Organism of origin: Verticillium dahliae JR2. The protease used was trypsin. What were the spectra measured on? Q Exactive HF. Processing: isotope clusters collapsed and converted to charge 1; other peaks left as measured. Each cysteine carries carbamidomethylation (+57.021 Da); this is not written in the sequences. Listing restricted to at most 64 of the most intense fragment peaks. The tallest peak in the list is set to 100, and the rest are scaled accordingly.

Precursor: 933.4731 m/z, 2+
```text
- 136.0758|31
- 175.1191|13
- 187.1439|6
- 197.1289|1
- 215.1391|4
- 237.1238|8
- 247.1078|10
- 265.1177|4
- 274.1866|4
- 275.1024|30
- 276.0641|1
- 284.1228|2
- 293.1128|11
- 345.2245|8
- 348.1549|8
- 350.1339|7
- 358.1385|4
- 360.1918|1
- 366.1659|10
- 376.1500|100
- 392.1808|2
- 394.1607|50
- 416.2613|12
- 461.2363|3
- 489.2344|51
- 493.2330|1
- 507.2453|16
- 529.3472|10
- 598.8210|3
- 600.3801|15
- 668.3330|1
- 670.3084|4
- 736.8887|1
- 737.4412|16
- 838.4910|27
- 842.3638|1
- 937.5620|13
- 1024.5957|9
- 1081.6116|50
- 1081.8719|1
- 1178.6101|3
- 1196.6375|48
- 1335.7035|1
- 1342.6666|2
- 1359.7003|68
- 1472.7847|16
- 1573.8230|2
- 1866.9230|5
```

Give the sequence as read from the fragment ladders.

At charge 2+, a precursor m/z of 933.4731 gives a neutral mass of 1864.932 Da.

Starting from water plus a proton (19.018), the y series reads from the C-terminus:
y1 175.1191: +156.1013 = R
y2 274.1866: +99.0675 = V
y3 345.2245: +71.0379 = A
y4 416.2613: +71.0368 = A
y5 529.3472: +113.0859 = L/I
y6 600.3801: +71.0329 = A
y7 737.4412: +137.0611 = H
y8 838.4910: +101.0498 = T
y9 937.5620: +99.0710 = V
y10 1024.5957: +87.0337 = S
y11 1081.6116: +57.0159 = G
y12 1196.6375: +115.0259 = D
y13 1359.7003: +163.0628 = Y
y14 1472.7847: +113.0844 = L/I
y15 1573.8230: +101.0383 = T
Interval from the last y ion to the full peptide (MH+): 292.12 = a gap, perhaps E + Y

b ladder (N-terminus first), start = proton (1.007):
b2 293.1128: +292.1055 = a gap, perhaps E + Y
b3 394.1607: +101.0479 = T
b4 507.2453: +113.0846 = L/I
b5 670.3084: +163.0631 = Y
b7 842.3638: +172.0554 = a gap, perhaps D + G

Sequence with mass gaps: <292.1055>TLYDGSVTHALAAVR. Each L may be isoleucine.

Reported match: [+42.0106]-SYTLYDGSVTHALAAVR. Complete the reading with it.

292.1055: [+42.0106]-SY, 292.106 by calculation
The whole peptide comes to 1864.932 Da, against 1864.932 measured.

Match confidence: 99%
Assigned peaks: Imm-Y 136.0758, y1 175.1191, TL-CO internal 187.1439, TL-H2O internal 197.1289, TL internal 215.1391, a2 265.1177, y2 274.1866, b2-H2O 275.1024, b2 293.1128, y3 345.2245, a3 366.1659, b3-H2O 376.1500, LYD internal 392.1808, b3 394.1607, y4 416.2613, b4-H2O 489.2344, TLYD internal 493.2330, b4 507.2453, y5 529.3472, y12^2+ 598.8210, y6 600.3801, b5 670.3084, y14^2+ 736.8887, y7 737.4412, y8 838.4910, b7 842.3638, y9 937.5620, y10 1024.5957, y11 1081.6116, y12 1196.6375, y13-NH3 1342.6666, y13 1359.7003, y14 1472.7847, y15 1573.8230